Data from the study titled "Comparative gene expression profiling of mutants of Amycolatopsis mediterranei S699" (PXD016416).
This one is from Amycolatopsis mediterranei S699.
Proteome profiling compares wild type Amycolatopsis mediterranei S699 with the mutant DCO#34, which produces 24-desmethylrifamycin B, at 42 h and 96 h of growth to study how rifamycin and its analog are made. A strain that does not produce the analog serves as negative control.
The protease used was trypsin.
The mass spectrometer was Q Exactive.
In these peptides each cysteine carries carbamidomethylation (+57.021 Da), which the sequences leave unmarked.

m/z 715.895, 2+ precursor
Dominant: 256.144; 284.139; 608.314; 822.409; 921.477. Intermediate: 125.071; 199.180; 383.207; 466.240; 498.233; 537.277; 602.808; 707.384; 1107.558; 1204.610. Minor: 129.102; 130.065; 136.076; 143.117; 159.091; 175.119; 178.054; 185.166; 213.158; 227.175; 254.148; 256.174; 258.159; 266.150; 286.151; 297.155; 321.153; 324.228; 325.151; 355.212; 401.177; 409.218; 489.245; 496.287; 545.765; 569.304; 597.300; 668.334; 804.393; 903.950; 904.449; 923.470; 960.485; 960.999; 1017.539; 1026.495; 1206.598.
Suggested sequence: LLPWVDVAAGAYR (0.99)
Share of listed intensity explained: 88%
Backbone bonds with an ion: 10 of 12
Observed mass: 1429.775 Da
Residues whose order the peaks leave open: A11-Y12
Fragment ions: 175.119 y(1), 409.218 y(3), 466.240 y(4), 537.277 y(5), 608.314 y(6), 707.384 y(7), 822.409 y(8), 921.477 y(9), 1107.558 y(10), 1204.610 y(11), 602.808 y(11)^2, 227.175 b(2), 324.228 b(3), 321.153 y(2)-17, 804.393 y(8)-18, 904.449 y(9)-17, 545.765 y(10)-17^2, 199.180 a(2), 256.144 int PW-28, 284.139 int PW, 383.207 int PWV, 496.287 int LPWV, 498.233 int PWVD, 597.300 int PWVDV, 136.076 immonium Y, 159.091 immonium W